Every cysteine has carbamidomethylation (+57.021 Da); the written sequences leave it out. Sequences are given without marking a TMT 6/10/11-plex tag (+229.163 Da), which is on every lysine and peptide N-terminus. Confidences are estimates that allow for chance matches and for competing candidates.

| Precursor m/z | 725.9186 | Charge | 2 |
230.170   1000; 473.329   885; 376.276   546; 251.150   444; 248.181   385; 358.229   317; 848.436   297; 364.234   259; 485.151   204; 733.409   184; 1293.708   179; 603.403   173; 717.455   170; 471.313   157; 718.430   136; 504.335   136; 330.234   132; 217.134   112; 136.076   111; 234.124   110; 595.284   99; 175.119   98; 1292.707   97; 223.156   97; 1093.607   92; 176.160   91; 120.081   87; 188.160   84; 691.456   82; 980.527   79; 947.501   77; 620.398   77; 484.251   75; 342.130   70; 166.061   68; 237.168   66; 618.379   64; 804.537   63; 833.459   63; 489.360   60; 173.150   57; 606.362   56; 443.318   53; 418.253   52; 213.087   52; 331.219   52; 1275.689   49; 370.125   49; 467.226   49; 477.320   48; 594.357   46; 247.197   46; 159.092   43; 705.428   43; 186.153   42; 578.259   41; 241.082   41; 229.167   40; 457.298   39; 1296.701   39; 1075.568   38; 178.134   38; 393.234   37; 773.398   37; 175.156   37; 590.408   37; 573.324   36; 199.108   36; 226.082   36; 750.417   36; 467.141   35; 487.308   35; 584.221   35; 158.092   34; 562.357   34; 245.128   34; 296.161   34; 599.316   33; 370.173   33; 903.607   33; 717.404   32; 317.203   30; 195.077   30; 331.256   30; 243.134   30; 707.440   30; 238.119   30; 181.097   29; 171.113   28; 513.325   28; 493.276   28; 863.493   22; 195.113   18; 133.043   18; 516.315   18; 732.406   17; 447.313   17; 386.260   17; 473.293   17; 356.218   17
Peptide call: QLFDDVQK
P(correct): 0.99
Other possibilities: none found
Chemical formula: C60[13C]8H109N13[15N]2O19
Precursor mass error: -0.5 ppm
Explained intensity: 38%
Cleavages seen: 7 of 7
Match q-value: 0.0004
Protein: Unconventional myosin-Vc (MYO5C, Q9NQX4)
Taxon: Homo sapiens
Matched peaks:
230.17,tag ion
376.28,y1
358.23,b1
848.44,b5
733.41,b4
603.40,y3
471.31,b2
718.43,y4
504.34,y2
330.23,a1
1093.61,y7
120.08,imm. F
980.53,y6
947.50,b6
618.38,b3
833.46,y5
443.32,a2
1075.57,b7
487.31,y2-NH3
717.40,prec-NH3++

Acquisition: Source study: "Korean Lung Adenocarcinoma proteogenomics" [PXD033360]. The material is from Homo sapiens. Sample details: material: lung tissue; clinical group: never-smoker lung adenocarcinoma without EGFR or ALK alteration; extract: tryptic peptides, high-pH reversed-phase fraction, global proteome; fraction: 20. Digestion of the proteins employed trypsin. Instrument: Q Exactive, HCD.